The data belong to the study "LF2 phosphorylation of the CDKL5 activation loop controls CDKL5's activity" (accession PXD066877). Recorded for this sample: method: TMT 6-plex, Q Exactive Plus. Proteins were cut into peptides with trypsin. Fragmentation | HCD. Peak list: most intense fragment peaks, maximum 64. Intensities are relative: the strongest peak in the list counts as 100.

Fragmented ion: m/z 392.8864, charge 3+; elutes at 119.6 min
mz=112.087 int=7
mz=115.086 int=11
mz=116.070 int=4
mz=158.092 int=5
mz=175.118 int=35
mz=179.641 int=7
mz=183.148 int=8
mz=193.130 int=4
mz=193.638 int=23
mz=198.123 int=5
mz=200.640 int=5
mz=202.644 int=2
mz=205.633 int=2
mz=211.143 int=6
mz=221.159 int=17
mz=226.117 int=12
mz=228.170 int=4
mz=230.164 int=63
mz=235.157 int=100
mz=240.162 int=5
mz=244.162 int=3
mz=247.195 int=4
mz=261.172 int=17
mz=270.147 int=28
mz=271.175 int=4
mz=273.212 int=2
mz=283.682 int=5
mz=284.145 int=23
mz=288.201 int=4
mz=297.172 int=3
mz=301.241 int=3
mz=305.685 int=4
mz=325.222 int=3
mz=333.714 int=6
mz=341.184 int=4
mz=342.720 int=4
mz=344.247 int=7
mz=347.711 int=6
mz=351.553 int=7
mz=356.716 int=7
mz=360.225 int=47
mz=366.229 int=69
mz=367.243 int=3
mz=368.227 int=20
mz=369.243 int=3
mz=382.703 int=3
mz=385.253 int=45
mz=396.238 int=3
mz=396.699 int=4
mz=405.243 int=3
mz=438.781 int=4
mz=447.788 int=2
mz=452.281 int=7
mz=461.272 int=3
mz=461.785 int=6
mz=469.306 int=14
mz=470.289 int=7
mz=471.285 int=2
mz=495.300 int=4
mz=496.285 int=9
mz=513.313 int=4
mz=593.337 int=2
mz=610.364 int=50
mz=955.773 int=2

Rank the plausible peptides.
[TMT6plex]-RT[Phospho]PQPLR
Probability: 99%

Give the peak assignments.
112.087 imm(R-17); 158.092 y1-17; 175.118 y1; 183.148 PL-28 internal; 193.130 y3^2+; 193.638 b1^2+; 198.123 PQ-28 internal; 211.143 PL internal; 226.117 PQ internal; 235.157 b2-98^2+; 271.175 y2-17; 283.682 b3-98^2+; 284.145 b2^2+; 288.201 y2; 297.172 y5-17^2+; 305.685 y5^2+; 347.711 b4-98^2+; 360.225 parent-98^3+; 367.243 y3-18; 368.227 y3-17; 385.253 y3; 396.238 b5-98^2+; 396.699 b4^2+; 469.306 b2-98; 495.300 y4-18; 496.285 y4-17; 513.313 y4; 593.337 y5-17; 610.364 y5

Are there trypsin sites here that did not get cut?
1, on the C-terminal side of R1.

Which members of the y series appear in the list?
y1, y2, y3, y4 and y5.

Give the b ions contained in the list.
b1, b2 and b4.

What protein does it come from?
Phosphodiesterase (CHLRE_12g557500v5, A0A2K3D5P8), residues 1027 to 1033; the same sequence is also encoded elsewhere (other genes: 1).